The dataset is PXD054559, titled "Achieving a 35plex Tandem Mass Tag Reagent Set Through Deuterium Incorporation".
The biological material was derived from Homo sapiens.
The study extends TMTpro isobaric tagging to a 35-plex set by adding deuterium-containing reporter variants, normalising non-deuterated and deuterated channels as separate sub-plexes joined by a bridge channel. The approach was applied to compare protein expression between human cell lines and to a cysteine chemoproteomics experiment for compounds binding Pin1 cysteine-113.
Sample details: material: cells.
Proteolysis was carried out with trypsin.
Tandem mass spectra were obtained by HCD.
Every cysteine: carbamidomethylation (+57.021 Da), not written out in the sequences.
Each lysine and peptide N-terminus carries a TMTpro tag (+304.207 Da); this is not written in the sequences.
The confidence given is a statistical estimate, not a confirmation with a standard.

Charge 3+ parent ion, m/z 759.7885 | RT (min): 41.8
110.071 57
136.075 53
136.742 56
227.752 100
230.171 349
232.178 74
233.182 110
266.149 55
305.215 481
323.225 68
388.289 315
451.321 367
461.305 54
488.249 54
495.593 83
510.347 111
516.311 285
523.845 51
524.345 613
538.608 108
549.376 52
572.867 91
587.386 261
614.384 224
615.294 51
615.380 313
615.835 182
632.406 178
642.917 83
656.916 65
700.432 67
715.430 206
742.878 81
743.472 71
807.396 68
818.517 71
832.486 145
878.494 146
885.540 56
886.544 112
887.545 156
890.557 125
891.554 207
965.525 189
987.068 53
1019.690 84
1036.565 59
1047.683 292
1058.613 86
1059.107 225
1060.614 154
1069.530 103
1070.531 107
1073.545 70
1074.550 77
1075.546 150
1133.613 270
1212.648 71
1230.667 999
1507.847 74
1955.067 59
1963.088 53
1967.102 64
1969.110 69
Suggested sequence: PNVKPPASYTYK 99%
Modified residues: only the fixed ones
Chemical formula: C88[13C]21H172N18[15N]6O27
Theoretical neutral mass: 2276.3350 Da
Backbone bonds with an ion: 10 of 11
Source protein: Tudor domain-containing protein 7 (TDRD7, Q8NHU6)
Position in protein: 222-233
Protein's organism: Homo sapiens
Neutral mass: 2276.344 Da
Residues whose order the peaks leave open: P1-N2
Fragment ions: 451.321 y1 | 614.384 y2 | 715.430 y3 | 878.494 y4 | 965.525 y5 | 1036.565 y6 | 1133.613 y7 | 1230.667 y8 | 615.835 y8++ | 516.311 b2 | 615.380 b3 | 1047.683 b4 | 524.345 b4++ | 572.867 b5++ | 656.916 b7++ | 700.432 b8++ | 832.486 b10++ | 1212.648 y8-H2O | 587.386 a3 | 1019.690 a4 | 266.149 internal-PPA | 743.472 internal-NVKP | 136.075 imm Y | 305.215 intact tag